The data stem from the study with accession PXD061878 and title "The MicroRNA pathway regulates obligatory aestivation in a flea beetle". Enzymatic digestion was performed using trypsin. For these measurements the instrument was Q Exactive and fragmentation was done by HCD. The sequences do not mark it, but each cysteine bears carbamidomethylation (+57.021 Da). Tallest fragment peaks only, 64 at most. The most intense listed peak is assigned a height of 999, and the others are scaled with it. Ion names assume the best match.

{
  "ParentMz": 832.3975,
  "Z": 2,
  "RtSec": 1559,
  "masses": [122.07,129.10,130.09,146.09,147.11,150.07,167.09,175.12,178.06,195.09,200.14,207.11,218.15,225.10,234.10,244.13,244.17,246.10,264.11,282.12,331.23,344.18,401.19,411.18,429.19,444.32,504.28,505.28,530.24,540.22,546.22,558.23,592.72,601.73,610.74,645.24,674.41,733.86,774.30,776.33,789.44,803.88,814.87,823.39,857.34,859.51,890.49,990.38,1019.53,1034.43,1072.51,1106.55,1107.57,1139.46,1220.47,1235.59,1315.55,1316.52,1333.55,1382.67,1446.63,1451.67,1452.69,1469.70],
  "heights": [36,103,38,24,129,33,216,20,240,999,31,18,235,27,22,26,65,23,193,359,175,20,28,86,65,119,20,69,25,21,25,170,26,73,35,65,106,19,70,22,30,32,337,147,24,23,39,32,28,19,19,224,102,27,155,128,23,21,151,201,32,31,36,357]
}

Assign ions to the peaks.
147.11: y1
218.15: y2
331.23: y3
444.32: y4
674.41: y6
789.44: y7
890.49: y8
1019.53: y9
1106.55: y10
1235.59: y11
1382.67: y12
1469.70: y13
803.88: y14^2
195.09: b2
282.12: b3
429.19: b4
558.23: b5
774.30: b7
990.38: b9
546.22: b10^2
1220.47: b11
610.74: b11^2
1333.55: b12
1446.63: b13
129.10: y1-H2O
130.09: y1-NH3
200.14: y2-H2O
1451.67: y13-H2O
1452.69: y13-NH3
264.11: b3-H2O
411.18: b4-H2O
540.22: b5-H2O
857.34: b8-H2O
601.73: b11-H2O^2
1315.55: b12-H2O
167.09: a2
401.19: a4
530.24: a5
823.39: p-H2O^2
225.10: int(HS)
344.18: int(TEI)

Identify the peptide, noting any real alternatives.
GHSFESETDTEIIAK (0.99)

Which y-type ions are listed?
y1, y2, y3, y4, y6, y7, y8, y9, y10, y11, y12, y13 and y14.